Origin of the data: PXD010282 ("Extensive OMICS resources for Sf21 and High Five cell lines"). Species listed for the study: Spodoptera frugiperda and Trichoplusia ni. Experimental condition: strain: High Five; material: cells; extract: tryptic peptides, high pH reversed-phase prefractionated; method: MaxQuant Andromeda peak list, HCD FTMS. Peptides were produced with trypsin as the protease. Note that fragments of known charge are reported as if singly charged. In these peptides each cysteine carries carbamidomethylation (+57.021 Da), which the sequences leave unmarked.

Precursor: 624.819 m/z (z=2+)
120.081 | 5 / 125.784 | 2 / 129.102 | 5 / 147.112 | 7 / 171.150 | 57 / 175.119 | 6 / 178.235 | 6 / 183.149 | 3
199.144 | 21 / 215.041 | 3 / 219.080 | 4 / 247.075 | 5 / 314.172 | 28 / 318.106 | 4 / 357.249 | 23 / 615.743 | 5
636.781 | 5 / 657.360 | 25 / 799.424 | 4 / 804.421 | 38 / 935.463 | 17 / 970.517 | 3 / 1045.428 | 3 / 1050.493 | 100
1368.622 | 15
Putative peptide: VVDMFGNEPIK (0.99)
Formula: C56H89N13O17S
Calculated monoisotopic mass: 1247.6220 Da
Explained intensity: 85%
Backbone bonds with an ion: 6 of 10
Protein: Replication factor C subunit 1 (LOC113492940, A0A7E5VDX1)
Protein positions: 84-94
Taxon: Trichoplusia ni
Precursor neutral mass: 1247.623 Da
Residues whose order the peaks leave open: G6-E8, P9-I10
Interpreted peaks: 120.081 [immonium F]; 129.102 [y1-H2O]; 147.112 [y1]; 171.150 [a2]; 199.144 [b2]; 219.080 [int DM-CO]; 247.075 [int DM]; 314.172 [b3]; 357.249 [y3]; 657.360 [y6]; 804.421 [y7]; 935.463 [y8]; 1050.493 [y9]